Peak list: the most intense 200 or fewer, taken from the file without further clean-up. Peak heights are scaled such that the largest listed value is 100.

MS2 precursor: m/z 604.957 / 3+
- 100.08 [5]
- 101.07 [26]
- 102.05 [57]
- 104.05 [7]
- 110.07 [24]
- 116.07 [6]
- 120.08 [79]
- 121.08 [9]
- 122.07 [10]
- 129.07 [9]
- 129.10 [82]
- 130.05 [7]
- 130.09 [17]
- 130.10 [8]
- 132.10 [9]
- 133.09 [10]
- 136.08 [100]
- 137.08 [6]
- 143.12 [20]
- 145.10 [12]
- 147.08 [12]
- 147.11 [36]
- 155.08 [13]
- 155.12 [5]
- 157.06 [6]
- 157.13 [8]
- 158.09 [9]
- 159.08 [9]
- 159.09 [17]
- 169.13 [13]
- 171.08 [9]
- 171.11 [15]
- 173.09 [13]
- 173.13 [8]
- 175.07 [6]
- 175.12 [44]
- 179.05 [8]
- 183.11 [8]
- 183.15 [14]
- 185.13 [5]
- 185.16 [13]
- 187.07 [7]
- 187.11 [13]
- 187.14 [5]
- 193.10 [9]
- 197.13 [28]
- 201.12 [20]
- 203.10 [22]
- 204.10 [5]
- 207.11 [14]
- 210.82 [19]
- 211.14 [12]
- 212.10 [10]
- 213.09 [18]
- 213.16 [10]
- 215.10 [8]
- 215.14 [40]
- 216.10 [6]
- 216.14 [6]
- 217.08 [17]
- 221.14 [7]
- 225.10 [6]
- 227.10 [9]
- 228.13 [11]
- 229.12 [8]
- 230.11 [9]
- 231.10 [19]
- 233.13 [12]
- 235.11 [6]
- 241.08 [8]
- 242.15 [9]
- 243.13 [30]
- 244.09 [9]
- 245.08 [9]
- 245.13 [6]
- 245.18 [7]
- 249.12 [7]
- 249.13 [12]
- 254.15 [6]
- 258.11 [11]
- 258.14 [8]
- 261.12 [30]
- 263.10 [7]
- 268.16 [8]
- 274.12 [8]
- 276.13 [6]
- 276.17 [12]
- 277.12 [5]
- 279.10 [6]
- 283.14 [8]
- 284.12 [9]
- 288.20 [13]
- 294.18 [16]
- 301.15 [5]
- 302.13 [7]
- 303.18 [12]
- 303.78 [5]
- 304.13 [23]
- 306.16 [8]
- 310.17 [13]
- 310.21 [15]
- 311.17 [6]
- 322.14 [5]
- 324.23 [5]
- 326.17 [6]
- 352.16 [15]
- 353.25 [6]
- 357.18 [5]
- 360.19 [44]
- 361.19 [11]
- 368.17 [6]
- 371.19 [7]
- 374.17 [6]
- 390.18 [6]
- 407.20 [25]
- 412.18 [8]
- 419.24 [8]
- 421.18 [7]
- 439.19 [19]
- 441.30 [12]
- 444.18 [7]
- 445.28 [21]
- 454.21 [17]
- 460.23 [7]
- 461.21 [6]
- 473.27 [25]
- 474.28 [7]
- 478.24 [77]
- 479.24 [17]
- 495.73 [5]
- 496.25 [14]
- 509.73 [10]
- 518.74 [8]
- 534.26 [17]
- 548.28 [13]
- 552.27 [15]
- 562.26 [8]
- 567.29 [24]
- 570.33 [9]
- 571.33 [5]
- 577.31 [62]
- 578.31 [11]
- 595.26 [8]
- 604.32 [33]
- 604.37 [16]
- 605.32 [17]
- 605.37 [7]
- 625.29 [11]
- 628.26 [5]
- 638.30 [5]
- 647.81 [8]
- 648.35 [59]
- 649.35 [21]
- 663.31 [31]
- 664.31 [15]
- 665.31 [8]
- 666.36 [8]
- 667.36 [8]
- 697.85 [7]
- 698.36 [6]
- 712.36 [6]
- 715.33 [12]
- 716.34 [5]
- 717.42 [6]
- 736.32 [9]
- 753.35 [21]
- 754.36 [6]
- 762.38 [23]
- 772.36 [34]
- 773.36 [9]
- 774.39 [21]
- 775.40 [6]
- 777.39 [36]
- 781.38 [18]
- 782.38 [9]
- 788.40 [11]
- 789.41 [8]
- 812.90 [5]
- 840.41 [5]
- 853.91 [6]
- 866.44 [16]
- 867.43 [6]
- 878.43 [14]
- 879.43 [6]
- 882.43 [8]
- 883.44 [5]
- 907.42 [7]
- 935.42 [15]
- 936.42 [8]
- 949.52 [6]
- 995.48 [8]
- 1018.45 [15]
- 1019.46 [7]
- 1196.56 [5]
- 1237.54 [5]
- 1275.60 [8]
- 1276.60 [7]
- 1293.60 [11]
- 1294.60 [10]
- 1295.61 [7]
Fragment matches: y1 at 175.12 | y2 at 306.16 | y3 at 407.20 | y4 at 478.24 | y5 at 577.31 | y6 at 648.35 | y7 at 777.39 | y8 at 878.43 | b2 at 215.10 | b3 at 352.16 | b4 at 439.19 | b5 at 552.27 | b6 at 715.33 | b7 at 772.36 | b8 at 935.42 | b9 2+ at 518.74 | y1-NH3 at 158.09 | y3-NH3 at 390.18 | y4-H2O at 460.23 | y4-NH3 at 461.21 | y15-H2O 2+ at 840.41 | b4-H2O at 421.18 | b5-H2O at 534.26 | b9-H2O at 1018.45 | b9-H2O 2+ at 509.73 | a2 at 187.11 | int AVA at 242.15 | int TEA-H2O at 284.12 | int TEA at 302.13 | int GYT-H2O at 304.13 | int GYT at 322.14 | int EAVA at 371.19 | imm E at 102.05 | imm M at 104.05 | imm H at 110.07 | imm Y at 136.08 | imm Y isotope at 137.08 | y4 isotope at 479.24 | y5 isotope at 578.31 | y6 isotope at 649.35 | b6 isotope at 716.34 | b7 isotope at 773.36 | y8 isotope at 879.43 | b8 isotope at 936.42 | b9-H2O isotope at 1019.46
Top hit: DVHSLYGYTEAVATMR
Confidence: firm
Alternative assignments: -
Elemental formula: C79H121N21O26S
Calculated mass: 1811.8512 Da
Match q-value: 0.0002
Protein match: Lysosomal alpha-glucosidase-like (LOC116308764, A0A6P8J4W8)
Position in protein: 531-546
Precursor neutral mass: 1811.849 Da
Specificity: one end was not made by the enzyme
Residues the ladder does not order: D1-V2

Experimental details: The biological source of the sample is Actinia fragacea. Digestion was done with trypsin. The instrument in this experiment was Q Exactive HF; ions were fragmented by HCD.